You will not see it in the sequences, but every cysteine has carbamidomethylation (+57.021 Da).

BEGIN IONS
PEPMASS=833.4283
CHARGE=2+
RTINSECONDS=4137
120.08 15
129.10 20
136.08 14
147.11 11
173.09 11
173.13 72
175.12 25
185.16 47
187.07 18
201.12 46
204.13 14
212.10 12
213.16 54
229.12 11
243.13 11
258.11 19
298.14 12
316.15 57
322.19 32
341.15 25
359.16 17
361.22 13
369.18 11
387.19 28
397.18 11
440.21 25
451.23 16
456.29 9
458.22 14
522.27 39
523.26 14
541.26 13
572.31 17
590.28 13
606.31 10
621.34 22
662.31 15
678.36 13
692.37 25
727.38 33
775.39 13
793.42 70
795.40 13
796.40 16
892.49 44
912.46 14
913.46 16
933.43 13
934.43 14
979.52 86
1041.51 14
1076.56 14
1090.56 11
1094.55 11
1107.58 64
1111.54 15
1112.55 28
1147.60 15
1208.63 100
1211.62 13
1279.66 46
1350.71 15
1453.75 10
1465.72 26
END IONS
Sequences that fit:
- TVDAATQSVTAVAEFR	firm, 99%
Molecular formula: C71H116N20O26; Bond coverage: 14 of 15; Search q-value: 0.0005
Annotation: 1208.63 is y11+; 979.52 is y9+; 173.13 is a2+; 793.42 is y7+; 1107.58 is y10+; 316.15 is b3+; 1279.66 is y12+; 201.12 is b2+; 892.49 is y8+; 522.27 is y4+; 322.19 is y2+; 387.19 is b4+; 1465.72 is y14+; 175.12 is y1+; 440.21 is b5-H2O+; 692.37 is y6+; 621.34 is y5+; 258.11 is internal DAA; 187.07 is internal DA; 359.16 is internal DAAT; 451.23 is y3+; 120.08 is imm(F); 1350.71 is y13+; 458.22 is b5+; 541.26 is b6-H2O+; 298.14 is b3-H2O+; 369.18 is b4-H2O+; 173.09 is internal AT; 1090.56 is y10-NH3+

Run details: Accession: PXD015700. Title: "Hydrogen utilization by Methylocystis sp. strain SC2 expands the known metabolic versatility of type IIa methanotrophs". The biological material was derived from Methylocystis hydrogenophila. Protease: trypsin. Spectra from Q Exactive.